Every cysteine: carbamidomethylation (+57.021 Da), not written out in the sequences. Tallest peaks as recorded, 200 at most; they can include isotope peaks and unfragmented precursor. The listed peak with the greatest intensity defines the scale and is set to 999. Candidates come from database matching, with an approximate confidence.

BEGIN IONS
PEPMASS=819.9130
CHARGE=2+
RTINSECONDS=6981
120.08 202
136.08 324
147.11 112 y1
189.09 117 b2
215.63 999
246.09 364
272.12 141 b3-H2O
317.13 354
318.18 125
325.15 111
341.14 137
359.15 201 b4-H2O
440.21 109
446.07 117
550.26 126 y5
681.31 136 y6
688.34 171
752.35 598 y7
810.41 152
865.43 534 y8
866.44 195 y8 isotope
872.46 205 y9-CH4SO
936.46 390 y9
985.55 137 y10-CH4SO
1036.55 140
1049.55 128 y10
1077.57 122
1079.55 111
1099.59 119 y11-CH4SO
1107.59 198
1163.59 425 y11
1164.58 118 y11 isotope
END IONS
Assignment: STTSVNLAIAMAM[Oxidation]QGK
Estimated confidence: firm
Competing matches: none
Modified residues: oxidation on M13
Elemental formula: C67H119N19O24S2
Monoisotopic mass: 1637.8117 Da
Mass error: -0.1 ppm
Intensity explained: 50%
Bond coverage: 9 of 15
Measured neutral mass: 1637.811 Da
Order not shown by the fragments: S1-T2, T3-V5, A12-G15

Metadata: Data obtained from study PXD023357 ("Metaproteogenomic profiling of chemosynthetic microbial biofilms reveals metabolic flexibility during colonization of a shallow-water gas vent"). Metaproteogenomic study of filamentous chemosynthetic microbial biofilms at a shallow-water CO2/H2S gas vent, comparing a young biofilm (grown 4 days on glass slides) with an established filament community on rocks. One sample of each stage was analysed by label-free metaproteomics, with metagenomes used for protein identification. Proteins extracted in Laemmli buffer with DTT, sonication, 95 °C, then urea; SDS-PAGE in-gel tryptic digest; label-free nanoLC-MS/MS on C18 with Q Exactive HF, data-dependent top-20 HCD; X!Tandem search against metagenomes. Sample conditions: organism: microbial mat metagenome (Epsilon- and Gammaproteobacteria); material: filamentous microbial biofilm; setting: shallow-water marine gas vent, about 3 m depth; extract: total protein, Laemmli buffer and urea, in-gel trypsin digest; method: label-free nanoLC-MS/MS, C18, Q Exactive HF, data-dependent acquisition. Digestion protease: trypsin.